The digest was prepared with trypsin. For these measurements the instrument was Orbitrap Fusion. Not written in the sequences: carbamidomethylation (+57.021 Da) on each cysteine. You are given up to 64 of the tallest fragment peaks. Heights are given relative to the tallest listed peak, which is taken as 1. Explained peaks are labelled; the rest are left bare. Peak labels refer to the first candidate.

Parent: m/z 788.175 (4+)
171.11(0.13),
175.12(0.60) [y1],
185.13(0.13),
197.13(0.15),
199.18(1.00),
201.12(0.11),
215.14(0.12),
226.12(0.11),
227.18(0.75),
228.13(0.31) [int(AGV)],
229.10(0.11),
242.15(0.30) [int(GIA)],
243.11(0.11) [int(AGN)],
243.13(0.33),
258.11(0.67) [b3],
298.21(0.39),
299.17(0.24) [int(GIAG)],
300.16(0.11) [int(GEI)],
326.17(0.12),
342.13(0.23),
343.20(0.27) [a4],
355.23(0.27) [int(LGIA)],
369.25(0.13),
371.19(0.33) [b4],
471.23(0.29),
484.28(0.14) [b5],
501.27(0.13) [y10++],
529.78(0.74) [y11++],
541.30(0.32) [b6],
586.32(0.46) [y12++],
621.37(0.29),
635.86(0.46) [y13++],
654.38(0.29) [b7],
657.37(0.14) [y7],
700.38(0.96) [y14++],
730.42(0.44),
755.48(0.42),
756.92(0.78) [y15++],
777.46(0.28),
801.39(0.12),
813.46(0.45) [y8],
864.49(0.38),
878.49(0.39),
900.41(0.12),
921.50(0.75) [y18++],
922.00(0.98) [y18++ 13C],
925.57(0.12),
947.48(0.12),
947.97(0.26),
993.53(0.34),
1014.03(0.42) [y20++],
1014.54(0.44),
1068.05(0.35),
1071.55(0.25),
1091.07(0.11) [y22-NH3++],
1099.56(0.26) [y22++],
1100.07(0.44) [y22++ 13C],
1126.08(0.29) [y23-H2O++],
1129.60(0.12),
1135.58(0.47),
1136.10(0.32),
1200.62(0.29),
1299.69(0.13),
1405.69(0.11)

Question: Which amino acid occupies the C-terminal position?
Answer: Arginine (R)

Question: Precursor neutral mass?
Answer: Multiplying (m/z − 1.00728) by 4 gives a neutral mass of 3148.671 Da.

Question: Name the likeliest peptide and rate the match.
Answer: AGEILGIAGVAGNGQSELLEVLGGMRPGSGAIR
Conf.: near certain, 99%
Looks chimeric with: LLAAVGVWDHVAEAAQPMLEIK/3 at m/z 787.76, with 227.18 b2, 298.21 b3, 369.25 b4, 730.42 y6, 1129.60 y10